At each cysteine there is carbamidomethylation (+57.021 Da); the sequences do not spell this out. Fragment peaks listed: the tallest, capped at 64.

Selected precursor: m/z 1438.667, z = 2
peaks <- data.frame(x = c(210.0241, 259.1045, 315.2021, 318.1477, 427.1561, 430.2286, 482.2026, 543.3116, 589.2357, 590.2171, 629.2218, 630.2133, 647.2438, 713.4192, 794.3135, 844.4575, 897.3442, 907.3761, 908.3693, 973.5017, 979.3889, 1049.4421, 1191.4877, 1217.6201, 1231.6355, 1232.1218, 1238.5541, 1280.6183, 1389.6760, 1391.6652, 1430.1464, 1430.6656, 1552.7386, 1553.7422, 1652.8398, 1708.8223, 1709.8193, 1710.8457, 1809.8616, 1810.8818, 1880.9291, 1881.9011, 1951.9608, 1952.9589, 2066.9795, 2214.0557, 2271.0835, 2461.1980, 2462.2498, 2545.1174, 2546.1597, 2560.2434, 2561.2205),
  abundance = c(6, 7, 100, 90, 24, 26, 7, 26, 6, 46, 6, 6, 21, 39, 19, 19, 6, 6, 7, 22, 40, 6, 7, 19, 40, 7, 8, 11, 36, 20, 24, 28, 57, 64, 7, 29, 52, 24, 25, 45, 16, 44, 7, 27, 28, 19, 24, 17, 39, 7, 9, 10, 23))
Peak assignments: 315.2021 y3 +PAK; 430.2286 y4 +D; 543.3116 y5 +L; 713.4192 y7 +GI; 844.4575 y8 +M; 973.5017 y9 +E; 1217.6201 y11 +MI; 1389.6760 y13 +GD; 1552.7386 y14 +Y; 1708.8223 y16 +GV; 1809.8616 y17 +T; 1880.9291 y18 +A; 1951.9608 y19 +A; 427.1561 b5-NH3; 589.2357 b6-H2O; 590.2171 b6-NH3; 647.2438 b7-NH3; 794.3135 b8-NH3; 907.3761 b9-H2O; 979.3889 b10-NH3; 1049.4421 b11-H2O; 2545.1174 b25-NH3; 1430.1464 parent-NH3^2; 259.1045 SGN internal; 482.2026 NYGF internal; 1553.7422 y14+i; 1709.8193 y16+i
Potential peptides:
1. QGSGNYGFNAATGVYGDMIEMGILDPAK (90%)
Formula: C125H190N32O42S2; Calculated monoisotopic mass: 2875.3157 Da; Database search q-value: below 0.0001; Protein: Chaperonin GroEL (groEL, P30718); Residues: 471-498; Precursor neutral mass: 2875.319 Da

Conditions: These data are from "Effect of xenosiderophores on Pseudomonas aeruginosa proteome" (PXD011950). The sample derives from Pseudomonas aeruginosa PAO1. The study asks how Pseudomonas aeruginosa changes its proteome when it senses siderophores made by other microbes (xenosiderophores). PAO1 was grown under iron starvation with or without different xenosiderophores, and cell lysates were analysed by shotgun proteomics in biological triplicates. Conditions of this sample: strain: PAO1; material: cell lysate; medium: iron-starvation medium. Digestion: trypsin. The instrument was Q Exactive.